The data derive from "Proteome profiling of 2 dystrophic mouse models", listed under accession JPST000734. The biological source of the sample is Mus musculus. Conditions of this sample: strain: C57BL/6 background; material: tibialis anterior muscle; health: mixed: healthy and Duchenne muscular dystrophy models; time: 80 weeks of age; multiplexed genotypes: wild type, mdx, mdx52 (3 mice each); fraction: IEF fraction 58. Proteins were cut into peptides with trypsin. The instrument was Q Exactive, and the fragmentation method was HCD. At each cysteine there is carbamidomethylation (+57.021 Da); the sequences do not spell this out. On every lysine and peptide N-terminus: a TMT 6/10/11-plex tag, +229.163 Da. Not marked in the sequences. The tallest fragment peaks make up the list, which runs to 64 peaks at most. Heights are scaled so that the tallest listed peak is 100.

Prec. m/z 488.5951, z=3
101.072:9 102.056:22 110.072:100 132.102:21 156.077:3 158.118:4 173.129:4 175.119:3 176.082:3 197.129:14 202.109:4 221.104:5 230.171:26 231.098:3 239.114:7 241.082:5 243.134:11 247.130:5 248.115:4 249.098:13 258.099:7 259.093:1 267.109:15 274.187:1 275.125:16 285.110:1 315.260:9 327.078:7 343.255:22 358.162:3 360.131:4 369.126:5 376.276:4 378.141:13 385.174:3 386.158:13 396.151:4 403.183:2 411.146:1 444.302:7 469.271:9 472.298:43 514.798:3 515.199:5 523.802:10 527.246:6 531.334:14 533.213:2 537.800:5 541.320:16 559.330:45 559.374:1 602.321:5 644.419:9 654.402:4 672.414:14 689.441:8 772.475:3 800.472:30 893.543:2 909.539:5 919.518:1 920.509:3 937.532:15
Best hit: LESLQHHEEL
Probability: 0.99
Other contenders: none
Modified residues: only the fixed ones; Elemental formula: C61[13C]4H103N16[15N]O21; Mass error: +1.1 ppm; Share of listed intensity explained: 81%; Protein match: ATP-dependent 6-phosphofructokinase, platelet type (Pfkp, Q9WUA3); Taxon: Mus musculus; Residues whose order the peaks leave open: none
Fragment ions:
m/z 132.102: y1
m/z 527.246: y4
m/z 343.255: b1
m/z 472.298: b2
m/z 559.330: b3
m/z 672.414: b4
m/z 800.472: b5
m/z 937.532: b6
m/z 469.271: b6++
m/z 537.800: b7++
m/z 602.321: b8++
m/z 243.134: y2-H2O
m/z 541.320: b3-H2O
m/z 654.402: b4-H2O
m/z 919.518: b6-H2O
m/z 920.509: b6-NH3
m/z 315.260: a1
m/z 444.302: a2
m/z 531.334: a3
m/z 644.419: a4
m/z 772.475: a5
m/z 909.539: a6
m/z 231.098: internal EE-CO
m/z 239.114: internal HE-CO
m/z 241.082: internal EE-H2O
m/z 247.130: internal HH-CO
m/z 249.098: internal HE-H2O
m/z 259.093: internal EE
m/z 267.109: internal HE
m/z 275.125: internal HH
m/z 378.141: internal HEE-H2O
m/z 396.151: internal HEE
m/z 403.183: internal QHH
m/z 533.213: internal HHEE
m/z 101.072: imm(Q)
m/z 102.056: imm(E)
m/z 110.072: imm(H)
m/z 230.171: whole tag